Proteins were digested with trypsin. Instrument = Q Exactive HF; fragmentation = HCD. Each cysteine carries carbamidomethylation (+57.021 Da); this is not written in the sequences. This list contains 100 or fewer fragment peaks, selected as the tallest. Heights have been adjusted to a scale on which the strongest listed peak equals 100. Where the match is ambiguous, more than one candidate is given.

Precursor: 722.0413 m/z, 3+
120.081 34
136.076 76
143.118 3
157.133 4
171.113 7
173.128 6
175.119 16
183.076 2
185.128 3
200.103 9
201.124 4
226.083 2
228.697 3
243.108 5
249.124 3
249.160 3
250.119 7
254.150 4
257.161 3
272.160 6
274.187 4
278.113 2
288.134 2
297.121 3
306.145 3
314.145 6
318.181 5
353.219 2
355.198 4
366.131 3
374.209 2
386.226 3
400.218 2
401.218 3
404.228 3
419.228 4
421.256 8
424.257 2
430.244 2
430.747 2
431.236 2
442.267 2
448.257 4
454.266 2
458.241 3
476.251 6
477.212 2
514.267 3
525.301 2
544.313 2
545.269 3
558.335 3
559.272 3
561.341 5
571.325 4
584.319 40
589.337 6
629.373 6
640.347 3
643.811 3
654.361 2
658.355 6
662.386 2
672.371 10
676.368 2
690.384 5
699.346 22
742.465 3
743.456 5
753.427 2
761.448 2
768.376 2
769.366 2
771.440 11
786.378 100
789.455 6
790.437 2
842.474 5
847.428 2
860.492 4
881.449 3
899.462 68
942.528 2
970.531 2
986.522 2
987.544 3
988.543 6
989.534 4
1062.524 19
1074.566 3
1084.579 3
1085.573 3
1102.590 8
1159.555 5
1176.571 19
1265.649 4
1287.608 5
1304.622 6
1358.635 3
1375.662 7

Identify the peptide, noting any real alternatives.
* LGFTGLTVAQNYLSDYFVR (confidence 99%)

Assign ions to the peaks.
786.378 y6
136.076 imm. Y
899.462 y7
584.319 y4
120.081 imm. F
699.346 y5
1062.524 y8
1176.571 y9
175.119 y1
771.440 b8-H2O
672.371 b7-H2O
200.103 int(AQ)
421.256 y3
1102.590 b11
250.119 int(NY-CO)
171.113 b2
1375.662 y11
988.543 b10
314.145 int(AQN)
1304.622 y10
589.337 b6
476.251 b5
272.160 int(TGL)
789.455 b8
173.128 int(TV-CO)
842.474 b9-H2O
243.108 int(QN)
1287.608 y10-NH3
690.384 b7
318.181 b3
561.341 a6
201.124 int(TV)
274.187 y2
860.492 b9
419.228 b4
1265.649 b12
571.325 b6-H2O
254.150 int(TGL-H2O)
448.257 a5
366.131 int(SDY)
306.145 int(GFT)
458.241 b5-H2O
1358.635 y11-NH3
143.118 a2
881.449 y7-H2O
257.161 y2-NH3
1084.579 b11-H2O
643.811 y10-H2O 2+
401.218 b4-H2O
404.228 y3-NH3
249.124 int(FT)
970.531 b10-H2O
278.113 int(NY)
288.134 int(GFT-H2O)
400.218 int(TVAQ)
662.386 a7
477.212 int(AQNY)

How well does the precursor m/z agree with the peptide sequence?
The deviation from the calculated m/z of 722.0406 is +0.9 ppm.

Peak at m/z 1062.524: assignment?
The annotation at m/z 1062.524 is y8, which stands for the last 8 residues (YLSDYFVR), charge 1+.